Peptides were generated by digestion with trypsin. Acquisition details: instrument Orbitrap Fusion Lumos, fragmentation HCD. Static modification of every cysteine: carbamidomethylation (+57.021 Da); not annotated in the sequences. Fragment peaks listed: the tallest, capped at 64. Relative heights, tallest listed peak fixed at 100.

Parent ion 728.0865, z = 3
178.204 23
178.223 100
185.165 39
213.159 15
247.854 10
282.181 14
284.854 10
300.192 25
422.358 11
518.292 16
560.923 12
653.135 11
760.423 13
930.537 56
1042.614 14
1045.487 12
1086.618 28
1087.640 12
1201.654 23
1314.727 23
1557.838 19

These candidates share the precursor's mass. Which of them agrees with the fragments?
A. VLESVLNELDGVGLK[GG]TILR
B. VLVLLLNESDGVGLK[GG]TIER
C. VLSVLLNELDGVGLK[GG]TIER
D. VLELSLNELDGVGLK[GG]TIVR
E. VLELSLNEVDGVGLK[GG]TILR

C. For the b and y ions, the match counts are 1 for A, 6 for B, 9 for C, 1 for D and 1 for E.

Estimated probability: 99%
Peak labels:
518.29: y4
760.42: y5
930.54: y7
1086.62: y9
1201.65: y10
1314.73: y11
1557.84: y13
213.16: b2
300.19: b3
282.18: b3-18
185.17: a2